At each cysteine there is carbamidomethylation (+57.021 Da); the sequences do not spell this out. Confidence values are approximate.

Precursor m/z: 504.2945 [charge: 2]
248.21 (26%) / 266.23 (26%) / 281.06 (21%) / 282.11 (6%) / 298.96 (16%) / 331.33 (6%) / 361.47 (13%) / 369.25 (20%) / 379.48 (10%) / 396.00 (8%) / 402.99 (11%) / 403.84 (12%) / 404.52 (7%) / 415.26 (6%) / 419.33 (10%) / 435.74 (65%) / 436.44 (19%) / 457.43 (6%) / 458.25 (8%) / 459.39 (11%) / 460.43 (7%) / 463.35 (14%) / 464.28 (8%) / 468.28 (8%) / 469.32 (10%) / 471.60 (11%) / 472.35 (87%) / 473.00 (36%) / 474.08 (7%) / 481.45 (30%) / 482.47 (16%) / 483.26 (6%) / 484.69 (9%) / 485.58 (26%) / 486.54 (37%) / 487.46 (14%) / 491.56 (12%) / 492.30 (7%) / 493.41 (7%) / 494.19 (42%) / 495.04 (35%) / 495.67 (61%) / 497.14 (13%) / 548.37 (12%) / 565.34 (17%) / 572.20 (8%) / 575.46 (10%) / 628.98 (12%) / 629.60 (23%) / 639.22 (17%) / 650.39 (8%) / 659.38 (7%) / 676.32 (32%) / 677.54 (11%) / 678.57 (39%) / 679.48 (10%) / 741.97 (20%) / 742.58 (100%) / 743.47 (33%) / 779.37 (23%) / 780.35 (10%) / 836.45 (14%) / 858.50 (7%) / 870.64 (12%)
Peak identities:
369.25: y3
629.60: y5
742.58: y6
870.64: y7
435.74: y7²⁺
266.23: b2
379.48: b3
248.21: b2-H2O
495.67: p-H2O²⁺
743.47: y6 M+1
Leading candidate: HKIM(+15.99)LPPR (almost certain)
Precursor error: -0.2 ppm; Explained intensity: 30%; Bond coverage: 4 of 7; Protein's organism: Mus musculus; Stretches of unproven order: M4-L5, P6-R8

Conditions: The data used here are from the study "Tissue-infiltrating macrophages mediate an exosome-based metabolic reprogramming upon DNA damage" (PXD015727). Species: Mus musculus. Experimental condition: run type: fraction series; material: bone marrow-derived macrophage conditioned medium; medium: serum-free medium; time: 24 hours culture; extract: SDS-PAGE gel slices, in-gel trypsin digest. Proteins were subjected to digestion with trypsin. Source instrument: LTQ Orbitrap. The fragment scans are low resolution (about ±0.5 m/z).